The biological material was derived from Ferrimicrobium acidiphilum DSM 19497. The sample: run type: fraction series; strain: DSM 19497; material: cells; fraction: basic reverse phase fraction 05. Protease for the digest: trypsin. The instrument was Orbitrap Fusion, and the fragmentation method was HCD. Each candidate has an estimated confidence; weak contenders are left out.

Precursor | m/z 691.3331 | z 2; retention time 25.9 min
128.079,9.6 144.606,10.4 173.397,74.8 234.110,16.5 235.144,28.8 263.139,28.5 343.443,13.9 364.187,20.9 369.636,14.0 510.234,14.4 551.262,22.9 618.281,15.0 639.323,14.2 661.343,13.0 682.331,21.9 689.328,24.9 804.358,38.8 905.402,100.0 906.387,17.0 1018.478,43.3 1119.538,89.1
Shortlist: {"VYTLTDAGRGEAE": "99%"}
PTMs: none
Chemical formula: C58H92N16O23
Monoisotopic mass: 1380.6521 Da
Cleavages seen: 6 of 12
Source protein: Transcriptional regulator YqjI (yqjI, A0A0D8FT50)
Taxon: Ferrimicrobium acidiphilum
Observed mass: 1380.652 Da
Stretches of unproven order: V1-Y2, G8-E13
Peak annotations: a2 235.144, b2 263.139, b3 364.187, y11-H2O^2 551.262, y6 618.281, parent-H2O^2 682.331, y7 689.328, y8 804.358, y9 905.402, y10 1018.478, y11 1119.538